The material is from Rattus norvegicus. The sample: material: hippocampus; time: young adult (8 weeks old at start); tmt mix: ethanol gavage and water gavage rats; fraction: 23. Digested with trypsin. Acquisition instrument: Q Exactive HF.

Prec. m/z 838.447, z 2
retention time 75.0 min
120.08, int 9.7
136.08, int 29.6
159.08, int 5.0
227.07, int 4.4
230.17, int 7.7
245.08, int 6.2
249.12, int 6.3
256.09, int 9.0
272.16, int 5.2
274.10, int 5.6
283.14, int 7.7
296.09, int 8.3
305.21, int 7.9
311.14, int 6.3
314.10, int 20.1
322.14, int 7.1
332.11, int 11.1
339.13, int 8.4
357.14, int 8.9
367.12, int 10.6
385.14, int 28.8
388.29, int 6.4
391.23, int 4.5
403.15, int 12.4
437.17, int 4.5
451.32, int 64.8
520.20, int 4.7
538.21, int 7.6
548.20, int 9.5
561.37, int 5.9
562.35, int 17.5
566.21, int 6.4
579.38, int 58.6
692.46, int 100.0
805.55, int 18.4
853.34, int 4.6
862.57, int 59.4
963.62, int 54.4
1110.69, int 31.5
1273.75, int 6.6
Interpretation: EDSAYFTGILQK[TMTpro] - confident, 99%
Elemental formula: C70[13C]7H119N15[15N]2O24
Monoisotopic mass: 1674.8789 Da
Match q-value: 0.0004
Protein match: Reticulon-1 (Rtn1, Q64548)
Position in protein: 116-127
Organism: Rattus norvegicus
Order not shown by the fragments: E1-D2
Fragment ions:
120.08, int 9.7 [Imm-F]
136.08, int 29.6 [Imm-Y]
159.08, int 5.0 [internal SA]
227.07, int 4.4 [b(2)-H2O]
230.17, int 7.7 [unknown]
245.08, int 6.2 [b(2)]
249.12, int 6.3 [internal FT]
256.09, int 9.0 [internal DSA-H2O]
272.16, int 5.2 [internal TGI]
274.10, int 5.6 [internal DSA]
283.14, int 7.7 [internal YF-CO]
296.09, int 8.3 [unknown]
305.21, int 7.9 [cleaved tag]
311.14, int 6.3 [internal YF]
314.10, int 20.1 [b(3)-H2O]
322.14, int 7.1 [internal SAY]
332.11, int 11.1 [b(3)]
339.13, int 8.4 [unknown]
357.14, int 8.9 [unknown]
367.12, int 10.6 [unknown]
385.14, int 28.8 [b(4)-H2O]
388.29, int 6.4 [unknown]
391.23, int 4.5 [unknown]
403.15, int 12.4 [b(4)]
437.17, int 4.5 [internal DSAY]
451.32, int 64.8 [y(1)]
520.20, int 4.7 [unknown]
538.21, int 7.6 [a(5)]
548.20, int 9.5 [b(5)-H2O]
561.37, int 5.9 [y(2)-H2O]
562.35, int 17.5 [y(2)-NH3]
566.21, int 6.4 [b(5)]
579.38, int 58.6 [y(2)]
692.46, int 100.0 [y(3)]
805.55, int 18.4 [y(4)]
853.34, int 4.6 [b(8)-H2O]
862.57, int 59.4 [y(5)]
963.62, int 54.4 [y(6)]
1110.69, int 31.5 [y(7)]
1273.75, int 6.6 [y(8)]